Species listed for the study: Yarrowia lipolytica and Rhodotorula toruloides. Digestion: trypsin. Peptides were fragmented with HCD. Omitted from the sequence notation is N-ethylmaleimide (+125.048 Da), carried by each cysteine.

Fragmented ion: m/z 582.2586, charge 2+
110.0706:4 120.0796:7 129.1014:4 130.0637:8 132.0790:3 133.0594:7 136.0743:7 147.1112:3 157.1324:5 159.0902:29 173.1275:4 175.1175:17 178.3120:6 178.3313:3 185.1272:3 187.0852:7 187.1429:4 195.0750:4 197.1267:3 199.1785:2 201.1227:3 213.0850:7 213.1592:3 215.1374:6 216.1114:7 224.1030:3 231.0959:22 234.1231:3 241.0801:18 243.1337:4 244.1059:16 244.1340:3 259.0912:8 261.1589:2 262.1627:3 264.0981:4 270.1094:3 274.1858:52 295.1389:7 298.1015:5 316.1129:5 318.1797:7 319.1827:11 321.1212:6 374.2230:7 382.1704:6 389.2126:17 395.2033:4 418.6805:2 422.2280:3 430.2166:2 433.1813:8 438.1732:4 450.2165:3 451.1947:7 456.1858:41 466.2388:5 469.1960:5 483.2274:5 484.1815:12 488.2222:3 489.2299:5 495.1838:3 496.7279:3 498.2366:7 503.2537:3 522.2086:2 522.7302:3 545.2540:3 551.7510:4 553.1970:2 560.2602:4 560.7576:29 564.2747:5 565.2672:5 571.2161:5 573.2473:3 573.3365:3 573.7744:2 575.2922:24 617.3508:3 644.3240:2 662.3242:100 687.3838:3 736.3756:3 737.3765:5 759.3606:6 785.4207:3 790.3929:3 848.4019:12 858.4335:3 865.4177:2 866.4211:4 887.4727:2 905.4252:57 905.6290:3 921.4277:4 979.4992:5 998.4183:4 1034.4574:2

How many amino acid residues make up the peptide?
A total of 9 residues.

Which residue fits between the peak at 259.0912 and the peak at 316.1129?
Between the peaks lies a gap of 57.0217, matching glycine (G), for which the residue mass is 57.0215.

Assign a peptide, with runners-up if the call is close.
EEGWSWDVR
Probability correct: 0.99

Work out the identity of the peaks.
{"y1": 175.12, "y2": 274.19, "y3": 389.21, "y4": 575.29, "y5": 662.32, "y6": 848.40, "y7": 905.43, "y8": 1034.46, "b2": 259.09, "b3": 316.11, "b2-H2O": 241.08, "b3-H2O": 298.10, "b4-H2O": 484.18, "b5-H2O": 571.22, "a2": 231.10, "parent-H2O(2+)": 573.25, "internal GW-CO": 216.11, "internal GW": 244.11, "Imm-W": 159.09}

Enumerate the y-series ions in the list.
y1, y2, y3, y4, y5, y6, y7 and y8.